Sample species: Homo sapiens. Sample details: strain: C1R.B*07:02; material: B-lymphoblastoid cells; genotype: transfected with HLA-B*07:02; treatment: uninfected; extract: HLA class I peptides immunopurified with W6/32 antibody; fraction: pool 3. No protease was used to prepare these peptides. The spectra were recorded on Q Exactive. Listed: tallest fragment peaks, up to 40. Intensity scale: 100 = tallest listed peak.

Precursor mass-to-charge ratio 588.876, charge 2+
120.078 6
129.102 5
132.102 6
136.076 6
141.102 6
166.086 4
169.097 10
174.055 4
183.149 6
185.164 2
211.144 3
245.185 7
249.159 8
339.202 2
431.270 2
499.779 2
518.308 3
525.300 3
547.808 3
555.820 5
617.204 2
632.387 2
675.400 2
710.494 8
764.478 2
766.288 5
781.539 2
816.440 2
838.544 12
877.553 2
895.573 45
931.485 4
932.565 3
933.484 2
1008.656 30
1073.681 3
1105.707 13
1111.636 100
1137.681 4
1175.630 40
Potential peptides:
#1 APLGGAPRLVLL: almost certain, 99%
PTMs: none; Elemental formula: C55H97N15O13; Calculated mass: 1175.7390 Da; Matched intensity: 38%; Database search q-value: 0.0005; Residues the ladder does not order: G5-A6, P7-V10
Peak assignments: 895.573 -> y9 | 1008.656 -> y10 | 1105.707 -> y11 | 838.544 -> y8 | 169.097 -> b2 | 710.494 -> y6 | 245.185 -> y2 | 141.102 -> a2 | 132.102 -> y1 | 932.565 -> b10 | 339.202 -> b4